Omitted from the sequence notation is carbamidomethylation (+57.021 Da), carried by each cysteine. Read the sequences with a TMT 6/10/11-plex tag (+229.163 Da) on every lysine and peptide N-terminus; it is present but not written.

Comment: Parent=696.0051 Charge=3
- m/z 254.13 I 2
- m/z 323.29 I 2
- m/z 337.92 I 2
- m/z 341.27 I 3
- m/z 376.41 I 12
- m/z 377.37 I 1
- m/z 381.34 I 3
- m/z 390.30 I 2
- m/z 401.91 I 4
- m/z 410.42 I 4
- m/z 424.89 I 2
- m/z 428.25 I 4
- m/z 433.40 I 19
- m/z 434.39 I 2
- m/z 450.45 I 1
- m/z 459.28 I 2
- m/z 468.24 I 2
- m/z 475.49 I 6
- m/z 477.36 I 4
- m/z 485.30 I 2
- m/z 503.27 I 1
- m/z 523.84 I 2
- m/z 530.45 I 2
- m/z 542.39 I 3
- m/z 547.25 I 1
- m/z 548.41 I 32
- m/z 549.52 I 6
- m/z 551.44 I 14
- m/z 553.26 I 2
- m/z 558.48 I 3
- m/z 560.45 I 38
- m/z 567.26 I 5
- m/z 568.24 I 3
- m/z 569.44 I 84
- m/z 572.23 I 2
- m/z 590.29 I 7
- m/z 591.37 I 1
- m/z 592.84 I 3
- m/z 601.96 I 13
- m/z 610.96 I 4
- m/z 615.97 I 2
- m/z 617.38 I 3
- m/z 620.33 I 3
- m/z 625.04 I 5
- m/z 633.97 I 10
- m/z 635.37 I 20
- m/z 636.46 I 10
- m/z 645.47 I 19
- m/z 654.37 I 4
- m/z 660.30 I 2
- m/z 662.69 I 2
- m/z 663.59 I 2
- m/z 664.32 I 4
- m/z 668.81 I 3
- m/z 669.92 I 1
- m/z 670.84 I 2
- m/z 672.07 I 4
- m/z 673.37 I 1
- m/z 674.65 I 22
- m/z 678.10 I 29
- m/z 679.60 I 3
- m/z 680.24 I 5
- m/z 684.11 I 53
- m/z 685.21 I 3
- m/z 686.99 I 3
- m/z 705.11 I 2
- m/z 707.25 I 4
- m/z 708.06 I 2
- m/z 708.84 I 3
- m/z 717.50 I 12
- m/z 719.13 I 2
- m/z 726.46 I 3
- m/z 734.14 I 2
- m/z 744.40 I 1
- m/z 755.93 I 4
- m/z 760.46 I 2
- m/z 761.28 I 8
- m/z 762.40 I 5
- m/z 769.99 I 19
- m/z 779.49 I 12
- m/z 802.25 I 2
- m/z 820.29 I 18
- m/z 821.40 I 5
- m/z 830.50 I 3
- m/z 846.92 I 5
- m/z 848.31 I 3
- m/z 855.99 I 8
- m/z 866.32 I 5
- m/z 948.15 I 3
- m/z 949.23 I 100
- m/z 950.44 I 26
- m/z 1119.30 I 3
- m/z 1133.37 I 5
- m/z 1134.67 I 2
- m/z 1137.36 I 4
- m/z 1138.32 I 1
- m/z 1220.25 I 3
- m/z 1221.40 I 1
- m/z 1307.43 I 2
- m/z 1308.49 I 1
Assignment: M[Oxidation]NESLEPSSSSGSN[Deamidated]GK
Assignment confidence: 98%
Formula: C78[13C]8H142N20[15N]2O35S | Share of listed intensity explained: 56% | Cleavages seen: 11 of 15 | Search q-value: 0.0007
Fragment annotation: 376.41: y1 +K, 433.40: y2 +G, 548.41: y3 +N[Deamidated], 635.37: y4 +S, 779.49: y6 +SG, 477.36: y8++ +SS, 569.44: y10++ +PS, 633.97: y11++ +E, 620.33: b3 +M[Oxidation]NE, 707.25: b4 +S, 820.29: b5 +L, 949.23: b6 +E, 610.96: b9++ +PSS, 726.46: b12++ +SSG, 769.99: b13++ +S, 617.38: y4-H2O, 560.45: y10-H2O++, 601.96: b9-H2O++, 645.47: b10-H2O++, 717.50: b12-H2O++, 434.39: y2 13C, 549.52: y3 13C, 636.46: y4 13C, 708.06: b4 13C, 821.40: b5 13C

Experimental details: The biological source of the sample is Homo sapiens. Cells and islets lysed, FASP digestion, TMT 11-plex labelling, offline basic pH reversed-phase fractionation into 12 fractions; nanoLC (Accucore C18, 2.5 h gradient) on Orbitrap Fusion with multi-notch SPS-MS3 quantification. Recorded for this sample: run type: fraction series; material: hiPSC-derived pancreatic endocrine cells and adult pancreatic islets (mixed in TMT pool); extract: basic pH reversed-phase peptide fraction. Proteins were cut into peptides with trypsin. The instrument in this experiment was Orbitrap Fusion; ions were fragmented by CID. Fragment masses are of low resolution, good to about 0.5 m/z.